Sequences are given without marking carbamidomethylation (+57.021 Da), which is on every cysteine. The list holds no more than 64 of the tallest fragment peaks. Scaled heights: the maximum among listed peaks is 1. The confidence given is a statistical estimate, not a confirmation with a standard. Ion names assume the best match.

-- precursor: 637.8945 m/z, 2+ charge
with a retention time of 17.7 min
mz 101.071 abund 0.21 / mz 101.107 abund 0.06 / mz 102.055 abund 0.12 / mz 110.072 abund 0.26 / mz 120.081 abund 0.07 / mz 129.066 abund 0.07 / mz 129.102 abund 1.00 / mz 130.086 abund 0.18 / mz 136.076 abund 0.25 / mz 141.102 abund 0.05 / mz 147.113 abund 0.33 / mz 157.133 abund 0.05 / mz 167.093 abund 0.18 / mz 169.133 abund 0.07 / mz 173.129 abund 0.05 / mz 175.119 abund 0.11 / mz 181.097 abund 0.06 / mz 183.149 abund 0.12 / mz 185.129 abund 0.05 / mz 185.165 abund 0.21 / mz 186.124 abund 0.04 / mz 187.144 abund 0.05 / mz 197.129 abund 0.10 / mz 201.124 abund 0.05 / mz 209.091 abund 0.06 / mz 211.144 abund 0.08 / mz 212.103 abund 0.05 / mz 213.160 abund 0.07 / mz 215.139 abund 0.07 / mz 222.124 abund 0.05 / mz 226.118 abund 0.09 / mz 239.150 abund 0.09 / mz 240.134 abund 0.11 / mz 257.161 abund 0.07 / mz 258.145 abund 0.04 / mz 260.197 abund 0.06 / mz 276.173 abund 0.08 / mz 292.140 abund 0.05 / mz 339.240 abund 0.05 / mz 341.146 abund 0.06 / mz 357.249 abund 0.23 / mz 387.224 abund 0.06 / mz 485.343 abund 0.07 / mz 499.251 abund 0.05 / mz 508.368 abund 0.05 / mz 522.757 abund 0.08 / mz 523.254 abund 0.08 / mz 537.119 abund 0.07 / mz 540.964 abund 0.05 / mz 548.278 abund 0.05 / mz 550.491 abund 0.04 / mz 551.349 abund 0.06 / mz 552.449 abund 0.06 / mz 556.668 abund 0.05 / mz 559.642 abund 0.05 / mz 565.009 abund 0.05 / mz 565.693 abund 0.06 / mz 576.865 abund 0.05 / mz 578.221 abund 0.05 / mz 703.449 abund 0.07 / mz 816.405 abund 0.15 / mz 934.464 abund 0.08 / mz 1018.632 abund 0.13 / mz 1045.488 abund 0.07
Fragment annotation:
- 147.113: y1
- 260.197: y2
- 357.249: y3
- 485.343: y4
- 703.449: y6
- 1018.632: y9
- 257.161: b2
- 129.102: y1-H2O
- 130.086: y1-NH3
- 339.240: y3-H2O
- 239.150: b2-H2O
- 240.134: b2-NH3
- 101.107: a1
- 387.224: internal TTLA
- 101.071: imm Q
- 120.081: imm F
Putative peptide: KQTTLAFKPIK
Conf.: 0.99
Chemical formula: C60H103N15O15
Explained intensity: 42%
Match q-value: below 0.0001
Protein: DNA topoisomerase 2-alpha (TOP2A, P11388)
Location: 1276-1286
Stretches of unproven order: K1-Q2, T3-L5, A6-F7

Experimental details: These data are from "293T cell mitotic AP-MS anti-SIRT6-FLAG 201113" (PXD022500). The biological source of the sample is Homo sapiens. Recorded for this sample: strain: HEK293T; material: cells; treatment: paclitaxel (mitotic arrest); time: mitosis; medium: DMEM with 10% fetal bovine serum; extract: anti-FLAG immunoprecipitation, in-gel digest. Enzyme: trypsin. Peptides were fragmented with HCD and the spectra were recorded on Q Exactive HF.